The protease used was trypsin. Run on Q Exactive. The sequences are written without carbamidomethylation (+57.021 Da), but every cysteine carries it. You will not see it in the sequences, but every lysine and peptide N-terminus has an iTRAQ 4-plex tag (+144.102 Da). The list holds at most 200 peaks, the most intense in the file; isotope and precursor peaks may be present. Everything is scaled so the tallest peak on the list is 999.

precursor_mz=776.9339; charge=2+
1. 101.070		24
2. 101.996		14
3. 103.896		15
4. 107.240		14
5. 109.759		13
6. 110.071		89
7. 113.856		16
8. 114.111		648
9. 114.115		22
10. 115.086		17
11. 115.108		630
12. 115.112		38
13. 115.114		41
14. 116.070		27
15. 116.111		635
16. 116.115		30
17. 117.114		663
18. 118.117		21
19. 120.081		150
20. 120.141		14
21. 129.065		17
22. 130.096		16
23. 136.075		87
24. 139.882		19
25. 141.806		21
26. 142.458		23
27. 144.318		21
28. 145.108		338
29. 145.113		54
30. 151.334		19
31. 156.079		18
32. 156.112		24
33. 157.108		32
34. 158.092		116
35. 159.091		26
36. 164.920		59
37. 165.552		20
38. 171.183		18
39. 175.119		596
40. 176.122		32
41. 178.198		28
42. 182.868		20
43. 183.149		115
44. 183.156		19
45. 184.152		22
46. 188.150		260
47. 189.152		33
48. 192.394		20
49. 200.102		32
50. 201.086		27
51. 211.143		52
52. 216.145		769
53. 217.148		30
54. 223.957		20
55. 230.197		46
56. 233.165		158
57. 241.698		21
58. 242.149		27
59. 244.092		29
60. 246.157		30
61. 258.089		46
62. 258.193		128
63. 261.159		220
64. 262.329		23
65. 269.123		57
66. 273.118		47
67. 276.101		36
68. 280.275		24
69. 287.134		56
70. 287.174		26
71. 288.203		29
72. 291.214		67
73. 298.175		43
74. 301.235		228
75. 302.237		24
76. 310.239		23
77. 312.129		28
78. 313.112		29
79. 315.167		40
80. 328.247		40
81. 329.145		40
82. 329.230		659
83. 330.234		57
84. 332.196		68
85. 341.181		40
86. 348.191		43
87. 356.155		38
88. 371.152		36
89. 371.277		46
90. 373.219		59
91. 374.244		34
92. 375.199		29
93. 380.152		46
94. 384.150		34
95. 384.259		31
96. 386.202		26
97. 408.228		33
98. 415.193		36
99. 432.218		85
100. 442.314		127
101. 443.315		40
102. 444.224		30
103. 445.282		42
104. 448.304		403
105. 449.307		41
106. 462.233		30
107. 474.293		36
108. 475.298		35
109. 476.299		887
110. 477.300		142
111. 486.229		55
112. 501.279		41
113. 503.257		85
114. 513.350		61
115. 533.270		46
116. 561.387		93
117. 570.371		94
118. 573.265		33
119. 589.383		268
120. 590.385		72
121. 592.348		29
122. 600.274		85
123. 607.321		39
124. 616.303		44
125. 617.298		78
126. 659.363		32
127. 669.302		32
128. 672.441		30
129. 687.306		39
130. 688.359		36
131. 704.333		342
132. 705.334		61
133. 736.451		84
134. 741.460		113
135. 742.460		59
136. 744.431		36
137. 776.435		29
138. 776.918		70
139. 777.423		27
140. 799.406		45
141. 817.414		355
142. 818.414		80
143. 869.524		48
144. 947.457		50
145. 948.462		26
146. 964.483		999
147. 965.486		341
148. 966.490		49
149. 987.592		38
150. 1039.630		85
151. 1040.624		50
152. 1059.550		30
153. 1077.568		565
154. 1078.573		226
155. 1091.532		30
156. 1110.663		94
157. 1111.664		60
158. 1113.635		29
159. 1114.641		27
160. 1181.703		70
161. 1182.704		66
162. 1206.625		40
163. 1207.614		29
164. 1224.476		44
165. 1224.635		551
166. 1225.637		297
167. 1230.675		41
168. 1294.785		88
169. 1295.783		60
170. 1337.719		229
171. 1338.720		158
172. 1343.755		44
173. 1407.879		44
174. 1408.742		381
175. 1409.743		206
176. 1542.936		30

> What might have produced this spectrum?
AIFIFLSNAGAER [99%]

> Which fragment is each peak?
175.12: y1+; 375.20: y3+; 432.22: y4+; 503.26: y5+; 617.30: y6+; 704.33: y7+; 817.41: y8+; 964.48: y9+; 1077.57: y10+; 1224.64: y11+; 1337.72: y12+; 216.15: b1+; 329.23: b2+; 476.30: b3+; 589.38: b4+; 736.45: b5+; 157.11: y1-H2O+; 158.09: y1-NH3+; 287.13: y2-NH3+; 415.19: y4-NH3+; 486.23: y5-NH3+; 600.27: y6-NH3+; 687.31: y7-NH3+; 799.41: y8-H2O+; 947.46: y9-NH3+; 1059.55: y10-H2O+; 1206.63: y11-H2O+; 188.15: a1+; 301.24: a2+; 448.30: a3+; 561.39: a4+; 101.07: internal AG-CO; 129.07: internal AG; 200.10: internal AGA; 201.09: internal AE; 233.17: internal IF-CO; 261.16: internal IF; 273.12: internal SNA; 315.17: internal LSN; 329.15: internal AGAE; 348.19: internal FLS; 374.24: internal IFI; 386.20: internal LSNA; 408.23: internal FIF; 462.23: internal FLSN; 120.08: F immonium; 145.11: cleaved tag; 114.11: tag reporter; 114.12: tag reporter; 115.11: tag reporter; 115.11: tag reporter; 115.11: tag reporter; 116.11: tag reporter; 116.12: tag reporter; 117.11: tag reporter; 118.12: tag reporter 13C; 176.12: y1+ 13C; 189.15: a1+ 13C; 217.15: b1+ 13C; 302.24: a2+ 13C; 330.23: b2+ 13C; 449.31: a3+ 13C; 477.30: b3+ 13C; 590.39: b4+ 13C; 705.33: y7+ 13C; 818.41: y8+ 13C; 948.46: y9-NH3+ 13C; 965.49: y9+ 13C; 966.49: y9+ 13C2; 1078.57: y10+ 13C; 1225.64: y11+ 13C; 1338.72: y12+ 13C

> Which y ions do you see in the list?
y1, y3, y4, y5, y6, y7, y8, y9, y10, y11 and y12.

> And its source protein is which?
Torsin-1A (Tor1a, Q9ER39), residues 202 to 214.